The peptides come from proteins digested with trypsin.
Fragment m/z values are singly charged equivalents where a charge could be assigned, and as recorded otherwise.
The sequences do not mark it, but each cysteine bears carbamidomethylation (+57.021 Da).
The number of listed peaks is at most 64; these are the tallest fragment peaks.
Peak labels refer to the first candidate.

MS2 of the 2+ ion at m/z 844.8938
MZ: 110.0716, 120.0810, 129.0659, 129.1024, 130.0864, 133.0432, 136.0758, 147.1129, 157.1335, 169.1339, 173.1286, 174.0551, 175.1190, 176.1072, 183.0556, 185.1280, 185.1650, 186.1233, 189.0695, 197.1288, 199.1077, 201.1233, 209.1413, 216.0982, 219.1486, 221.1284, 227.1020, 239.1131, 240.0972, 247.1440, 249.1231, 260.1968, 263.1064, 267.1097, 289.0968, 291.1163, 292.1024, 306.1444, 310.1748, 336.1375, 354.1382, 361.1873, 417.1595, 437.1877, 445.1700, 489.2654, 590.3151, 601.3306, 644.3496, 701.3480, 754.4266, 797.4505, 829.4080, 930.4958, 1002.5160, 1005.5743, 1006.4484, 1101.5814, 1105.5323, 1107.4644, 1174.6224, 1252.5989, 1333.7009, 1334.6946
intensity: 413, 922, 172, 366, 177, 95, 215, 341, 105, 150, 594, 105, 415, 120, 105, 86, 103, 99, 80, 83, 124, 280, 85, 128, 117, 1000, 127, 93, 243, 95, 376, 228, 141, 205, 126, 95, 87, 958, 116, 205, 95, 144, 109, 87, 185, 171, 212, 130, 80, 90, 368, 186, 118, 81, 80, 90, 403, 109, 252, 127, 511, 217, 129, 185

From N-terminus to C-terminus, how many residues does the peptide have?
Peptide length = 14 residues.

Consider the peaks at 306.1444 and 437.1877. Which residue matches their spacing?
It works out to 131.0433, which fits methionine (M) (residue mass 131.0405).

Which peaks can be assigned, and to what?
147.1129 y1 +K
260.1968 y2 +I
489.2654 y4 +ND
590.3151 y5 +T
1105.5323 y9
1252.5989 y10 +F
249.1231 b2 +TF
306.1444 b3 +G
437.1877 b4 +M
129.1024 y1-H2O
130.0864 y1-NH3
701.3480 y6-NH3
829.4080 y7-NH3
221.1284 a2
189.0695 int(GM)
216.0982 int(TN)
219.1486 int(FV-CO)
247.1440 int(FV)
289.0968 int(CQ)
336.1375 int(FGM)
120.0810 imm(F)
133.0432 imm(C(cam))

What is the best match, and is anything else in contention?
TFGMFVCQQTNDIK [99%]

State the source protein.
Angiotensin-converting enzyme isoform X1 (LOC118269616, A0A9R0F7G4, Spodoptera frugiperda), residues 120 to 133; number of other genes with the same peptide: 1.

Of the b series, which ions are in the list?
b2, b3 and b4.

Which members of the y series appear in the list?
y1, y2, y4, y5, y9 and y10.